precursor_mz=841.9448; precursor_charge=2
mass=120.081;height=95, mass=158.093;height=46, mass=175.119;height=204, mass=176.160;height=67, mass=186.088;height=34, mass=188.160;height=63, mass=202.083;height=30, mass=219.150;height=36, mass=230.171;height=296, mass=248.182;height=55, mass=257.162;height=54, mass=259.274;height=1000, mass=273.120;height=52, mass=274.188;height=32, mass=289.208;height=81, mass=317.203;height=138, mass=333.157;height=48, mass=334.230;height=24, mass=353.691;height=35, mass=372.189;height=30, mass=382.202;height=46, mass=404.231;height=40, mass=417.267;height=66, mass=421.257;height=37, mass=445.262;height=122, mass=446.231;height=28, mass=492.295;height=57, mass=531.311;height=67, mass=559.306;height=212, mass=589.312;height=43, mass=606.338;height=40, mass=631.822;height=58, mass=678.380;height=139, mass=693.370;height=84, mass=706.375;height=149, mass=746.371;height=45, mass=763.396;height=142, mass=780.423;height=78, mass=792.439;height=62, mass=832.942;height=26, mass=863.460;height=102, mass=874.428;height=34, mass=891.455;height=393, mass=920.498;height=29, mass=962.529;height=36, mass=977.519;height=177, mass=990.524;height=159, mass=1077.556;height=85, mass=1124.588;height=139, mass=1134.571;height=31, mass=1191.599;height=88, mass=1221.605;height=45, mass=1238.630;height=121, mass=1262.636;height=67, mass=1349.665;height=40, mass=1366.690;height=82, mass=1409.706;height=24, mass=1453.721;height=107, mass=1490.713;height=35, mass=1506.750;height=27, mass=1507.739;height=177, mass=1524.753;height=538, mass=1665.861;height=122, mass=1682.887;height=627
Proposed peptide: [TMT6plex]-SQNFGQVSNAFVR - 0.99
Elemental formula: C71[13C]4H116N21[15N]O22; Calculated mass: 1681.8739 Da; Cleavages seen: 12 of 12; Order not fixed by the main ion series: none
Ions assigned: y1 (175.119); y2 (274.188); y3 (421.257); y4 (492.295); y5 (606.338); y6 (693.370); y7 (792.439); y8 (920.498); y9 (977.519); y10 (1124.588); y11 (1238.630); y12 (1366.690); b1 (317.203); b2 (445.262); b3 (559.306); b4 (706.375); b5 (763.396); b6 (891.455); b7 (990.524); b8 (1077.556); b9 (1191.599); b10 (1262.636); b11 (1409.706); y1-NH3 (158.093); y2-NH3 (257.162); y3-NH3 (404.231); y5-NH3 (589.312); y11-NH3 (1221.605); y12-NH3 (1349.665); b5-NH3 (746.371); b6-NH3 (874.428); a1 (289.208); a2 (417.267); a3 (531.311); a4 (678.380); a6 (863.460); a7 (962.529); parent-H2O++ (832.942); parent (1682.887); GQ internal (186.088); SN internal (202.083); SNA internal (273.120); FGQ internal (333.157); GQVS internal (372.189); imm F (120.081); tag ion (230.171)

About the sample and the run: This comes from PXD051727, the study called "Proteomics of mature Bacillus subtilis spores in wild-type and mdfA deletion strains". The biological source of the sample is Bacillus subtilis PY79. Experimental condition: strain: PY79; material: mature spores; extract: high pH reversed-phase peptide fraction; fraction: 6. enzyme=trypsin. Spectra from Orbitrap Fusion.